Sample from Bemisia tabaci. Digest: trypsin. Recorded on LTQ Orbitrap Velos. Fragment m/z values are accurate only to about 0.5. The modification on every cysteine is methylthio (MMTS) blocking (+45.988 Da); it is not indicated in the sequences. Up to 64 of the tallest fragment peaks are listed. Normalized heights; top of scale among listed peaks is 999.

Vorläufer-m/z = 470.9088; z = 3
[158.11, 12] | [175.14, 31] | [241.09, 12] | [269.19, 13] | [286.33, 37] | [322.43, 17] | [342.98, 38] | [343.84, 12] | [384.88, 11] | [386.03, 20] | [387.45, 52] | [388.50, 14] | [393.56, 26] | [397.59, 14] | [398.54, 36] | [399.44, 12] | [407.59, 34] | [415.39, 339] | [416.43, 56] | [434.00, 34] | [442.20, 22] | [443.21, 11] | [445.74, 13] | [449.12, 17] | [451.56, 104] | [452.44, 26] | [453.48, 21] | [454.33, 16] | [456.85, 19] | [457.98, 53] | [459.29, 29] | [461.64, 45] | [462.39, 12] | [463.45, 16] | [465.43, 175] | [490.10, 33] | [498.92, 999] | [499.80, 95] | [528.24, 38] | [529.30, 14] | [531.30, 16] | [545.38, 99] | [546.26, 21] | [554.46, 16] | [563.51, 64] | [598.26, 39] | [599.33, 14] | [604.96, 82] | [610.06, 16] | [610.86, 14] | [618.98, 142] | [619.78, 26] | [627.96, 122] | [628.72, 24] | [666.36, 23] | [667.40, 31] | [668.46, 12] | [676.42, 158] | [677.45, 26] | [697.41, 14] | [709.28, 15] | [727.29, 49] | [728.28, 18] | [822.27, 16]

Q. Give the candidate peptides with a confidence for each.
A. REELREEFFR
Est. probability: 0.99
Other possibilities: none in contention

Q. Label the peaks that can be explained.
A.
498.92,y7²⁺
618.98,b9²⁺ or y9-H2O²⁺
627.96,y9²⁺
545.38,b8²⁺
563.51,y8²⁺
727.29,y5
598.26,y4
528.24,b4
175.14,y1
666.36,b5-H2O
442.20,y6²⁺
728.28,y5 isotope
599.33,y4 isotope
529.30,b4 isotope

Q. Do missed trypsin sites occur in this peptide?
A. 2, after R1 and R5.